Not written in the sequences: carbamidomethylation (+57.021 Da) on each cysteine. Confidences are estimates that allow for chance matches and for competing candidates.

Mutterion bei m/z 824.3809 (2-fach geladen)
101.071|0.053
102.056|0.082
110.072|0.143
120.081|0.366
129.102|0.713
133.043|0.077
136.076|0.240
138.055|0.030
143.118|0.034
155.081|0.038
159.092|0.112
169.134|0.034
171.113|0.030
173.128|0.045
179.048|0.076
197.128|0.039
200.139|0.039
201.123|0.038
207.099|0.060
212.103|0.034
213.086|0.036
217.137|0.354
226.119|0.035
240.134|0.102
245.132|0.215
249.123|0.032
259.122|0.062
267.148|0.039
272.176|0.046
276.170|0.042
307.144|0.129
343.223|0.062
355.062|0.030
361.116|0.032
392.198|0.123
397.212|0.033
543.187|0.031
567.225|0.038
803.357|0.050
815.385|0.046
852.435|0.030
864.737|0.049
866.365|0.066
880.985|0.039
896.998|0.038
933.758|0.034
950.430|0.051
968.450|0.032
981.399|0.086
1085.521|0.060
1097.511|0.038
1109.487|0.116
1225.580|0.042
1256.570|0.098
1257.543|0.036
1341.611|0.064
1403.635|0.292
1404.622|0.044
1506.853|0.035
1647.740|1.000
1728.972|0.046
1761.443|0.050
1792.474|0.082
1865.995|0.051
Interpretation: MIFFKDGLEMEKC
Probability correct: 98%
PTMs: only the fixed ones
Elemental formula: C73H114N16O21S3
Calculated monoisotopic mass: 1646.7507 Da
Mass error: -2.1 ppm
Intensity explained: 35%
Backbone bonds with an ion: 8 of 12
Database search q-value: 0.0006
Taxon: Mus musculus
Order not shown by the fragments: M1-I2, G7-E9, M10-E11
Fragment matches: 102.056 (Imm-E) | 120.081 (Imm-F) | 133.043 (Imm-C(cam)) | 179.048 (y1) | 217.137 (a2) | 245.132 (b2) | 307.144 (y2) | 392.198 (b3) | 567.225 (y4) | 815.385 (precursor-H2O^2) | 866.365 (y7) | 981.399 (y8) | 1109.487 (y9) | 1256.570 (y10) | 1341.611 (b11) | 1403.635 (y11)

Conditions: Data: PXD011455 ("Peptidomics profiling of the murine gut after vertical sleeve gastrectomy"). Sample source (organism): Mus musculus. The study asks whether raised plasma GLP-1 and PYY after bariatric surgery come from changes in gut hormone production. Peptides were profiled in stomach, intestinal regions and pancreas of mice after vertical sleeve gastrectomy or sham surgery. Conditions of this sample: extract: 80% acetonitrile supernatant, HLB solid phase extraction, reduced and alkylated peptides. The samples were not digested with a protease. The mass spectrometer was Q Exactive.